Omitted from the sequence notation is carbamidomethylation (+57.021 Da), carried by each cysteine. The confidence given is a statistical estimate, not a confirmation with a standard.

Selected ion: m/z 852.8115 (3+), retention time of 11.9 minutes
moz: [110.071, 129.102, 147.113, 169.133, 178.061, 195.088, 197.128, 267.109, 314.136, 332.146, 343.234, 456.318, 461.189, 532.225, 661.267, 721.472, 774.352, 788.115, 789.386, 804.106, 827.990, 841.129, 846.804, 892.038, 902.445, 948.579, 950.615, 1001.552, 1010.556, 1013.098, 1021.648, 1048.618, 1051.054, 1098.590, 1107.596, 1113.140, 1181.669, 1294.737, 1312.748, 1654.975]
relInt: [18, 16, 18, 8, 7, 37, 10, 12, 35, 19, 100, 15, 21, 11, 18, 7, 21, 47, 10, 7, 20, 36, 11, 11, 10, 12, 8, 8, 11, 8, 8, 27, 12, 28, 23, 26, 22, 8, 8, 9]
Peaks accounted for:
y1 147.113
y3 343.234
y4 456.318
y6 721.472
y8 950.615
y9 1021.648
y15 1654.975
y15(2+) 827.990
y16(2+) 892.038
y17(2+) 948.579
y18(2+) 1013.098
y19(2+) 1048.618
y20(2+) 1113.140
y21(2+) 1181.669
y21(3+) 788.115
b2 195.088
b3 332.146
b4 461.189
b5 532.225
b6 661.267
b7 774.352
b8 902.445
b19(2+) 1051.054
b20(2+) 1107.596
y1-H2O 129.102
b3-H2O 314.136
b20-H2O(2+) 1098.590
p-H2O(3+) 846.804
int. PV-CO 169.133
int. PV 197.128
int. HE 267.109
H immonium 110.071
Proposed sequence: GHHEAEIKPLAQSHATKHKIPVK - 0.99
Mods: none; Calculated monoisotopic mass: 2555.4085 Da; Mass error: +1.6 ppm; Backbone bonds with an ion: 13 of 22; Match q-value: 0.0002; Species: Homo sapiens; Neutral mass: 2555.413 Da; Order not shown by the fragments: G1-H2, P9-H14, T16-K17, H18-K19, P21-V22

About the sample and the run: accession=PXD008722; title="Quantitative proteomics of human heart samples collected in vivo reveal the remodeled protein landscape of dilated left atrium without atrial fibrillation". This one is from Homo sapiens. Recorded for this sample: material: right atrium biopsy; clinical group: mitral valve regurgitation; fraction: 7. Proteins were digested with trypsin. Instrument: Q Exactive; fragmentation: HCD.